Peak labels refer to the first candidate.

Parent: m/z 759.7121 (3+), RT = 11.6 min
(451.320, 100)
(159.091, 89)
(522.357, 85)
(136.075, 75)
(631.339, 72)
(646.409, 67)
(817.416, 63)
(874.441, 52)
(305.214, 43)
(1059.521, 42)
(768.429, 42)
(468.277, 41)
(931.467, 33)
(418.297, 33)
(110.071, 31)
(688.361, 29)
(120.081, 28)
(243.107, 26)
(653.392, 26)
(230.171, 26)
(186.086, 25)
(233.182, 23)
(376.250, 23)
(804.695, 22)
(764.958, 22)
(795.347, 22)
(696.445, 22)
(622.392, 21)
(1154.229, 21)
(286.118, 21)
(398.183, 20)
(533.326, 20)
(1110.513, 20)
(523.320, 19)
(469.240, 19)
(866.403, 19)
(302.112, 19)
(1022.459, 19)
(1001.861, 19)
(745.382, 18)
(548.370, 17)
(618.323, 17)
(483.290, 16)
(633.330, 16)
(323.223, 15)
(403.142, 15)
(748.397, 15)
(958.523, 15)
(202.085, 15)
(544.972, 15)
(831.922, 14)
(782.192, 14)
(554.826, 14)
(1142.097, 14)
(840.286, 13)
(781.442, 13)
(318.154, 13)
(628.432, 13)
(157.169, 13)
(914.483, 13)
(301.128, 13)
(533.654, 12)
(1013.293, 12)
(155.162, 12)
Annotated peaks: y1 +K[TMTpro] at 451.320, y2 +A at 522.357, y3 +M at 653.392, y4 +D at 768.429, b1 +[TMTpro]-Y at 468.277, b2 +Y at 631.339, b3 +W at 817.416, b4 +G at 874.441, b5 +G at 931.467, b6 +Q at 1059.521, y5-NH3^2 at 469.240, int(GQ) at 186.086, int(GGQ) at 243.107, int(WGG) at 301.128, int(WD) at 302.112, immonium Y at 136.075, immonium W at 159.091, intact tag at 305.214
Peptide call: [TMTpro]-YYWGGQYTWDMAK[TMTpro] (confidence 99%)
Mods: a TMTpro tag on the N-terminus and a TMTpro tag on K13
Formula: C96[13C]14H151N19[15N]4O27S
Monoisotopic mass: 2276.1222 Da
Explained intensity: 49%
Cleavages seen: 10 of 12
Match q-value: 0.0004
Protein match: Fibrinogen beta chain (FGB, P02675)
Position in protein: 446-458
Measured neutral mass: 2276.114 Da
Order taken from the database: Y7-W9

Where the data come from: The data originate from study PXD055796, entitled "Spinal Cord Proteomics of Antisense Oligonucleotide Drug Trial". The biological source of the sample is Homo sapiens. Recorded for this sample: run type: fraction series; material: spinal cord tissue; extract: high-pH reversed-phase peptide fraction; fraction: 28. For digestion, trypsin was used. The measurements used Orbitrap Astral as the mass spectrometer and HCD for fragmentation.